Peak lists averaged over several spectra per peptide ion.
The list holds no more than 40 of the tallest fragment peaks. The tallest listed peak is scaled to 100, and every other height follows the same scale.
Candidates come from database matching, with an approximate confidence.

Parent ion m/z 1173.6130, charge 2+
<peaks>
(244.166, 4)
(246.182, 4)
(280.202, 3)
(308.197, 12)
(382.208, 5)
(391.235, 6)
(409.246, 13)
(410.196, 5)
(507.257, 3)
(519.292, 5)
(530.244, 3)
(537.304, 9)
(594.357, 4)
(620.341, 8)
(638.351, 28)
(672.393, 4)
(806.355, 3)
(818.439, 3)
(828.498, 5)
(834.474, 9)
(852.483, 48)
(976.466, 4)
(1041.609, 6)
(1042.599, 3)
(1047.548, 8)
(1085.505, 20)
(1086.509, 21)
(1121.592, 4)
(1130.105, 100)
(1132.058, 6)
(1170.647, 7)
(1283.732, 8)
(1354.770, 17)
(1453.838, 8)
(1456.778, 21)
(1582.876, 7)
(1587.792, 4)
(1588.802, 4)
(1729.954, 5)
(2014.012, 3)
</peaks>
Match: SELEAFEVALENVRPTVEVKS - probable, 90%
Mods: none; Chemical formula: C103H168N26O36; Calculated mass: 2345.2115 Da; Organism: Escherichia coli; Order not shown by the fragments: E2-A5, F6-E7, V8-A9, L10-R14, P15-E18, V19-S21
Labelled peaks:
530.244  b5
620.341  y11-H2O²⁺
806.355  b7
976.466  b9
1121.592  y20-NH3²⁺
1130.105  y20²⁺
1587.792  b14
1588.802  b14+i
2014.012  b18

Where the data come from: Sample source (organism): Escherichia coli. Peptides were fragmented with HCD.